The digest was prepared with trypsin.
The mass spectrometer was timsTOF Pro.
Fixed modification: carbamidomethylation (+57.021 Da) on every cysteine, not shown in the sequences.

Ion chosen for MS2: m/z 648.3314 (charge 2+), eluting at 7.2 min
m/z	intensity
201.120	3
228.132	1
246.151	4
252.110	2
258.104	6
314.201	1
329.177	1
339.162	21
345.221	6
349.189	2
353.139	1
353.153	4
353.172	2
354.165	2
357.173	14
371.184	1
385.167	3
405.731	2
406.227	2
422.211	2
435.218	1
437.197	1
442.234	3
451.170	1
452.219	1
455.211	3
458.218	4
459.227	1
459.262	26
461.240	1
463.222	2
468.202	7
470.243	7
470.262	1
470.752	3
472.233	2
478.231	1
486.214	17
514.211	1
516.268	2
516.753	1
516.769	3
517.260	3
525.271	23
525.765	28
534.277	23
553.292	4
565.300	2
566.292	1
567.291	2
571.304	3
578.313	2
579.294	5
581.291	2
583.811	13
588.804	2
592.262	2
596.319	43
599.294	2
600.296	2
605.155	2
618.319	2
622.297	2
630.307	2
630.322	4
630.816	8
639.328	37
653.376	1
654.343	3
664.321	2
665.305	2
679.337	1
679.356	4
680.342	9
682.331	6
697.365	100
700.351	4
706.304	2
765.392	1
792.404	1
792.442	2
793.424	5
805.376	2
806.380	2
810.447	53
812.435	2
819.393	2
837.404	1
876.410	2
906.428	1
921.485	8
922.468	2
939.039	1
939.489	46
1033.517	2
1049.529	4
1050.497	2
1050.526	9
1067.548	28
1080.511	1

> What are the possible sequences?
EVQEITHNVAR
Match confidence: 99%

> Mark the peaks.
246.15 is y2+; 345.22 is y3+; 459.26 is y4+; 596.32 is y5+; 697.37 is y6+; 349.19 is y6++; 810.45 is y7+; 405.73 is y7++; 939.49 is y8+; 470.24 is y8++; 1067.55 is y9+; 534.28 is y9++; 583.81 is y10++; 357.17 is b3+; 486.21 is b4+; 599.29 is b5+; 700.35 is b6+; 837.40 is b7+; 1050.53 is b9+; 525.77 is b9++; 442.23 is y4-NH3+; 579.29 is y5-NH3+; 679.36 is y6-H2O+; 680.34 is y6-NH3+; 792.44 is y7-H2O+; 793.42 is y7-NH3+; 921.49 is y8-H2O+; 922.47 is y8-NH3+; 461.24 is y8-H2O++; 1049.53 is y9-H2O+; 525.27 is y9-H2O++; 339.16 is b3-H2O+; 468.20 is b4-H2O+; 581.29 is b5-H2O+; 682.33 is b6-H2O+; 819.39 is b7-H2O+; 516.75 is b9-H2O++; 201.12 is a2+; 329.18 is a3+; 458.22 is a4+; 571.30 is a5+; 639.33 is p-H2O++; 228.13 is internal VQ; 258.10 is internal QE; 353.15 is internal THN; 422.21 is internal HNVA; 452.22 is internal THNV; 472.23 is internal QEIT

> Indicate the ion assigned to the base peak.
m/z 697.365 = y6+; the last 6 residues (THNVAR), charge 1+.

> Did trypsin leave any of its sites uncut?
Missed sites: 0.

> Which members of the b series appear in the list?
b3, b4, b5, b6, b7 and b9.

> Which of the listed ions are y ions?
y2, y3, y4, y5, y6, y7, y8, y9 and y10.